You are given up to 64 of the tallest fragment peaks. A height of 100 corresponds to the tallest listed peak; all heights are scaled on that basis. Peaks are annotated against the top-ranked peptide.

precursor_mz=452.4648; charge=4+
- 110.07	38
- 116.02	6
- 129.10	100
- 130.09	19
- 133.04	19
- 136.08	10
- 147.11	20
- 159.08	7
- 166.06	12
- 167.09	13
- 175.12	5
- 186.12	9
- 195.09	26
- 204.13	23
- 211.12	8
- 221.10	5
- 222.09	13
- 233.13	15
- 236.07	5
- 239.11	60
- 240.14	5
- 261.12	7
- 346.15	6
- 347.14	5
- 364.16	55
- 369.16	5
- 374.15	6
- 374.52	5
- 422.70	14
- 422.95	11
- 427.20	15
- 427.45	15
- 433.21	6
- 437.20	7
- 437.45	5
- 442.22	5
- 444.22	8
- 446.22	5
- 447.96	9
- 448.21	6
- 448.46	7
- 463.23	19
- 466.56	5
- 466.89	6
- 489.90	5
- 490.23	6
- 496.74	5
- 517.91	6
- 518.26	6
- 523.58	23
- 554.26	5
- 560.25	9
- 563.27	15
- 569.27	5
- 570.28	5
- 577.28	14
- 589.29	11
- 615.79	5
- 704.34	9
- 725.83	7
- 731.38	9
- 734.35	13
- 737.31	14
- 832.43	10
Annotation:
110.07 immonium H
129.10 y1-H2O
130.09 y1-NH3
133.04 immonium C(cam)
136.08 immonium Y
147.11 y1
159.08 internal-TG
186.12 y2-H2O
204.13 y2
211.12 a2
221.10 b2-H2O
233.13 internal-PY-CO
239.11 b2
261.12 internal-PY
346.15 y3-H2O
347.14 y3-NH3
364.16 y3
369.16 y6++
374.15 internal-C(+57.02)NV
427.20 y14++++
427.45 y14++++ isotope
433.21 y7++
444.22 internal-TGER
447.96 precursor-H2O++++
448.21 precursor-NH3++++
448.46 precursor-NH3++++ isotope
463.23 y4
489.90 y12+++
523.58 y13+++
560.25 y5-NH3
563.27 y9++
569.27 y14+++
577.28 y5
615.79 b10++
725.83 y12-NH3++
734.35 y12++
737.31 y6
Likeliest peptide: THTGERPYKC(+57.02)NVC(+57.02)GK
How sure: firm, 99%
Chemical formula: C74H119N25O24S2 | Calculated mass: 1805.8301 Da | Cleavages seen: 11 of 14 | Order not shown by the fragments: G4-R6, P7-Y8

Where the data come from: Sample conditions: run type: standard. The fragments were produced by HCD. No biological sample was used; the peptides were synthesised.